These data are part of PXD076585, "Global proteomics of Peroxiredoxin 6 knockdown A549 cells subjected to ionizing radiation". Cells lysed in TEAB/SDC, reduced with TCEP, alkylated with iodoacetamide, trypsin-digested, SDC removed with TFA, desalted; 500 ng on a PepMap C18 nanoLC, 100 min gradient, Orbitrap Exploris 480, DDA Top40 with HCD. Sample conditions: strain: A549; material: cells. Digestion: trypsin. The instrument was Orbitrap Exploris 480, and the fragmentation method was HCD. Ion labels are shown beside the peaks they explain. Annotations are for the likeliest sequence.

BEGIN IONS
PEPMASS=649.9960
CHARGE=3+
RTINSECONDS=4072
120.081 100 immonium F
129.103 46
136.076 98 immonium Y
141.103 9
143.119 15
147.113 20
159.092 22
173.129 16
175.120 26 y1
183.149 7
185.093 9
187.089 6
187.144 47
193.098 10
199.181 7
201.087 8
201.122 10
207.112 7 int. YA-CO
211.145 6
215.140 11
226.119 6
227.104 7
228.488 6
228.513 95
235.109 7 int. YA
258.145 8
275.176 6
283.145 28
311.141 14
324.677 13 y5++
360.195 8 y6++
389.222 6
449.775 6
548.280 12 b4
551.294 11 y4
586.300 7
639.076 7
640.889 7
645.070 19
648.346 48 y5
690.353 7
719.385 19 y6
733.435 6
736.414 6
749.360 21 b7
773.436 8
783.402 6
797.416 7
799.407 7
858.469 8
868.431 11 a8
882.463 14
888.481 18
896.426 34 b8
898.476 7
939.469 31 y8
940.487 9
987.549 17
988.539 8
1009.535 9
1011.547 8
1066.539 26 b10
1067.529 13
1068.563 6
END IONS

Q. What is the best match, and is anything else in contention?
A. RYLN(deam)SGGFIGYAPYVNR 0.95

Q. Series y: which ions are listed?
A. y1, y4, y5, y6 and y8.

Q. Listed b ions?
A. b4, b7, b8 and b10.

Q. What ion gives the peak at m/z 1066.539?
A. m/z: 1066.539 | Ion: b10 | Description: the first 10 residues (RYLNSGGFIG), charge 1+

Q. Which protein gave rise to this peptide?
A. Procollagen-lysine,2-oxoglutarate 5-dioxygenase 2 (PLOD2, O00469), residues 162 to 178.